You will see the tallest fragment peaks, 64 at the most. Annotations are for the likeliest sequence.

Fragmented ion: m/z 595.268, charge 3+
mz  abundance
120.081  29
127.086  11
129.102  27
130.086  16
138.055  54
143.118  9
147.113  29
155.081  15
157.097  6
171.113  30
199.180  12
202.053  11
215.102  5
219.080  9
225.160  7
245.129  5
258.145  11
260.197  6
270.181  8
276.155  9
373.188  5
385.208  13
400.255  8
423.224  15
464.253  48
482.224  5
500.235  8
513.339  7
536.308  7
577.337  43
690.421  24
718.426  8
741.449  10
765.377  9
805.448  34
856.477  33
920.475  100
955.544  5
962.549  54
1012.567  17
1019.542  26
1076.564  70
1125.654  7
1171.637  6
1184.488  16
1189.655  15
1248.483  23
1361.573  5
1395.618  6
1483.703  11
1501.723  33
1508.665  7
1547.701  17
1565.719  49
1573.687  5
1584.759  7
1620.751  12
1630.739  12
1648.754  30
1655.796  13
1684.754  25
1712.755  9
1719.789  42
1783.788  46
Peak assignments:
y1 +K 147.11
y2 +E 276.16
y3 +F 423.22
y4 +I 536.31
y11 1395.62
y13 +GI 1565.72
y14 +M[Oxidation] 1712.76
b2 +AM[Oxidation] 219.08
b11 1248.48
b12 +I 1361.57
y1-H2O 129.10
y1-NH3 130.09
y2-H2O 258.15
y13-H2O 1547.70
y14-CH4SO 1648.75
b2-CH4SO 155.08
b11-CH4SO 1184.49
b14-CH4SO 1573.69
prec 1783.79
imm. F 120.08
Interpretation: AM[Oxidation]GIMNSFINDIFEK with a potassium ion in place of a proton (+37.956 Da); the site is not settled 80%; or AMGIM[Oxidation]NSFINDIFEK and a potassium ion in place of a proton (+37.956 Da), position not fixed by the fragments 5%
Neutral mass: 1782.782 Da

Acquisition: The sample is from Nicotiana benthamiana. The sample: material: leaf nuclear fractions and isolated Cajal bodies; extract: fluorescence-activated sorted nuclei and particles, crosslink reversed; method: label-free, Orbitrap Exploris 480, top20 HCD; pooled peak list. Enzymatic digestion was performed using trypsin. Fragment m/z values are singly charged equivalents where a charge could be assigned, and as recorded otherwise.